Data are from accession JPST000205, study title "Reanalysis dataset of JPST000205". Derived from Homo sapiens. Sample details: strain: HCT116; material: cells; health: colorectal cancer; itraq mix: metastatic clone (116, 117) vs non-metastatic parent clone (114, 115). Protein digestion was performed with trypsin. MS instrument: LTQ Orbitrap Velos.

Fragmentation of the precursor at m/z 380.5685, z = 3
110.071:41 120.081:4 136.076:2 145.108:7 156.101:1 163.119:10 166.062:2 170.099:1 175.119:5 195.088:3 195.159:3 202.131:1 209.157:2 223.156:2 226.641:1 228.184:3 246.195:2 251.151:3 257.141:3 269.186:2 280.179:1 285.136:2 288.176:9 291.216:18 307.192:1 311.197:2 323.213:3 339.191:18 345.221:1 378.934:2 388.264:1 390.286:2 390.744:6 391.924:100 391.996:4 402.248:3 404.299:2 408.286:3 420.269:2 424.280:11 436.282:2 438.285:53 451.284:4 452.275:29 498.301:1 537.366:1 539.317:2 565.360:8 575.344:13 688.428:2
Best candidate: [+144.1021]-GHIIHFK[+144.1021]
Confidence in the match: very strong
Competing matches: nothing close
Calculated mass: 1138.6855 Da | Precursor mass error: -1.6 ppm | Share of listed intensity explained: 58% | Bond coverage: 6 of 6 | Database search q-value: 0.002 | Protein: Mitogen-activated protein kinase kinase kinase 20 (MAP3K20, Q9NYL2) | Organism: Homo sapiens | Observed mass: 1138.684 Da
Peak labels:
291.22  y1+
438.29  y2+
575.34  y3+
288.18  y3++
688.43  y4+
202.13  b1+
339.19  b2+
170.10  b2++
452.28  b3+
226.64  b3++
565.36  b4+
420.27  y2-H2O+
311.20  a2+
424.28  a3+
537.37  a4+
223.16  internal-HI-CO
251.15  internal-HI
257.14  internal-HF-CO
285.14  internal-HF
110.07  immonium H
120.08  immonium F
145.11  intact tag